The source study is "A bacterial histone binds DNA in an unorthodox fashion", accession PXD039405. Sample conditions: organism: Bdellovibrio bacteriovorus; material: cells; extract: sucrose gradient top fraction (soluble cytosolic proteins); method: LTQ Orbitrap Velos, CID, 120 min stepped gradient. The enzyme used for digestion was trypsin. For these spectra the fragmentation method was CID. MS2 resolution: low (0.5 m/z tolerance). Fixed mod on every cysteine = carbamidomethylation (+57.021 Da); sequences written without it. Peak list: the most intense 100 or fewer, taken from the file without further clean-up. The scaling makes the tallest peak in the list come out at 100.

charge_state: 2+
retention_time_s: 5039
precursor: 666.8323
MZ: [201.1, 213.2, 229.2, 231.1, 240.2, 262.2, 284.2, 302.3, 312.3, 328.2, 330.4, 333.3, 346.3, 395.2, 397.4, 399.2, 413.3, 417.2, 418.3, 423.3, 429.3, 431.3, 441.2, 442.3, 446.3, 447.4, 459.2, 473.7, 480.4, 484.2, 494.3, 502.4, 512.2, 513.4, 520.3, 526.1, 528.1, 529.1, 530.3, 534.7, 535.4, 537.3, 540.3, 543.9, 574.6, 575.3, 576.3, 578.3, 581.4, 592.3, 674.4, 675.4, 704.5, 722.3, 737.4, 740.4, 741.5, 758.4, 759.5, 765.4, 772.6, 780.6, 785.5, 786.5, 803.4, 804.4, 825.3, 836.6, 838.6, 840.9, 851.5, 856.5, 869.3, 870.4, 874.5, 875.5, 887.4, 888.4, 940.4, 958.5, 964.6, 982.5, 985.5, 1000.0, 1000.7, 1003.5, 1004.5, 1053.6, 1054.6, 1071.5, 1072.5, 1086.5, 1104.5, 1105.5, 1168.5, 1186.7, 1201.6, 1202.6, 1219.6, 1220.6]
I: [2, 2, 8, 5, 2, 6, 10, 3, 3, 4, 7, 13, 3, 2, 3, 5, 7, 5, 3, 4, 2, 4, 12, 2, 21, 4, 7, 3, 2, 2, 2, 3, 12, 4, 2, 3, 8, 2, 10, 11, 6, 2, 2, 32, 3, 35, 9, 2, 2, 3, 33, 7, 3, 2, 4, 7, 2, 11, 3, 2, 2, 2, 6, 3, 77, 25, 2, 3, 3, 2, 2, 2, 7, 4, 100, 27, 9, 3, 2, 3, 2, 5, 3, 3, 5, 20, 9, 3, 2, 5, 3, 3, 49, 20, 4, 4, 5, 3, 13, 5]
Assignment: IDTEAEVELADK, 99%
Chemical formula: C56H93N13O24
Bonds covered: 11 of 11
Neutral mass: 1331.650 Da
Order taken from the database: none
Peak assignments: y(8) 874.5, y(7) 803.4, y(10) 1104.5, y(5) 575.3, y(6) 674.4, y(10)-H2O²⁺ 543.9, y(8) isotope 875.5, y(7) isotope 804.4, y(4) 446.3, y(10) isotope 1105.5, y(9) 1003.5, y(3) 333.3, y(11) 1219.6, b(4)-H2O 441.2, b(5)-H2O 512.2, b(7) 758.4, b(5) 530.3, y(5) isotope 576.3, b(8) 887.4, y(9) isotope 1004.5, b(2) 229.2, b(4) 459.2, y(6) isotope 675.4, b(7)-H2O 740.4, b(8)-H2O 869.3, y(7)-H2O 785.5, y(2) 262.2, y(11) isotope 1220.6, y(11)-H2O 1201.6, b(10) 1071.5, b(9)-H2O 982.5, b(5)-H2O isotope 513.4, a(4) 431.3, b(8)-H2O isotope 870.4, b(11) 1186.7, y(4) isotope 447.4, b(11)-H2O 1168.5, b(10)-H2O 1053.6, b(10) isotope 1072.5, b(7) isotope 759.5, y(9)-H2O 985.5, y(10)-H2O 1086.5, b(8) isotope 888.4, a(3) 302.3, a(2) 201.1, y(8)-H2O 856.5, b(7)-H2O isotope 741.5, b(4)-H2O isotope 442.3